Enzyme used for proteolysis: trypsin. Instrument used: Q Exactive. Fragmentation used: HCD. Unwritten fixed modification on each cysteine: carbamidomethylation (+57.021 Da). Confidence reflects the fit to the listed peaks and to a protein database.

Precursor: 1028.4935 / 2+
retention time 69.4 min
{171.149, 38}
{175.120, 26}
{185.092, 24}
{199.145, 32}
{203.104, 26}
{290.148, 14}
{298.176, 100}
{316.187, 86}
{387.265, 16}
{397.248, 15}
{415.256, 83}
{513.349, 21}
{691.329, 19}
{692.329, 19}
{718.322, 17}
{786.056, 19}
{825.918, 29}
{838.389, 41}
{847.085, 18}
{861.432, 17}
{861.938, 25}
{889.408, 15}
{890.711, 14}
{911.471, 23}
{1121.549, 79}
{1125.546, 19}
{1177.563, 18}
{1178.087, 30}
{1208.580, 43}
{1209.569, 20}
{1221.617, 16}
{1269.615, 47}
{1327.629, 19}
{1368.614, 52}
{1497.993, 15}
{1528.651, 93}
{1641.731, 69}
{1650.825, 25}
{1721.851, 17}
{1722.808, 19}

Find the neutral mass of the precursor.
From (m/z − 1.00728) × 2 we get 2054.972 Da.

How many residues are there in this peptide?
Its length is 18 residues.

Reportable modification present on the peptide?
No modification to report.

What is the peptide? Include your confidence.
1. TTIVICCSPSVFNEAETK [0.99]

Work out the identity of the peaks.
b(2)-H2O: 185.092
b(2): 203.104
b(3)-H2O: 298.176
b(3): 316.187
b(4)-H2O: 397.248
b(4): 415.256
y(6): 691.329
y(7): 838.389
y(10): 1121.549
y(11): 1208.580
y(12): 1368.614
y(13): 1528.651
y(14): 1641.731